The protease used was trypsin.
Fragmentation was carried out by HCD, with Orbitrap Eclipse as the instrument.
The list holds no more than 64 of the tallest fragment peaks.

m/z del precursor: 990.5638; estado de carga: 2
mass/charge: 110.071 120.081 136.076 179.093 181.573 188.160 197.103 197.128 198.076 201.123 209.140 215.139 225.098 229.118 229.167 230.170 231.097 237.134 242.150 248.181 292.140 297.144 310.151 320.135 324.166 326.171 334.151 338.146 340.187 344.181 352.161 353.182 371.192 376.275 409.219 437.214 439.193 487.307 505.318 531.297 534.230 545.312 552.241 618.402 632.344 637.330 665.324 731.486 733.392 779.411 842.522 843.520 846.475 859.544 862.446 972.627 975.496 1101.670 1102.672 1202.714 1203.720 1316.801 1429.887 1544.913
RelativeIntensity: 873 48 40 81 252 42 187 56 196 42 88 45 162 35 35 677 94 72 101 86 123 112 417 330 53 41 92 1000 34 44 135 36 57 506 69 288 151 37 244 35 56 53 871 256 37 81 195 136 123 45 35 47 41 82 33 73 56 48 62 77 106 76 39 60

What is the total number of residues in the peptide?
15 residues long.

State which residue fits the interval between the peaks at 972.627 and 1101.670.
The separation is 129.043, consistent with glutamate (E) at residue mass 129.043.

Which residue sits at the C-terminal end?
Lysine [K].

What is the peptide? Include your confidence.
[Acetyl]-ASHVDLLTELQLLEK[TMT6plex]
ID confidence: very strong, 99%

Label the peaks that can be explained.
110.071 -> H immonium | 197.103 -> int. SH-CO | 197.128 -> int. LT-H2O | 201.123 -> int. DL-CO | 209.140 -> int. HV-CO | 215.139 -> int. LT | 225.098 -> int. SH | 229.118 -> int. DL | 230.170 -> intact tag | 231.097 -> int. TE | 237.134 -> int. HV | 242.150 -> int. LQ | 310.151 -> a3 | 320.135 -> b3-H2O | 324.166 -> int. SHV | 326.171 -> int. LTE-H2O | 338.146 -> b3 | 344.181 -> int. LTE | 352.161 -> int. HVD | 353.182 -> int. ELQ-H2O | 371.192 -> int. ELQ | 376.275 -> y1 | 409.219 -> a4 | 437.214 -> b4 | 439.193 -> int. SHVD | 487.307 -> y2-H2O | 505.318 -> y2 | 534.230 -> b5-H2O | 552.241 -> b5 | 618.402 -> y3 | 637.330 -> a6 | 665.324 -> b6 | 731.486 -> y4 | 842.522 -> y5-NH3 | 859.544 -> y5 | 972.627 -> y6 | 1101.670 -> y7 | 1102.672 -> y7 iso1 | 1202.714 -> y8 | 1203.720 -> y8 iso1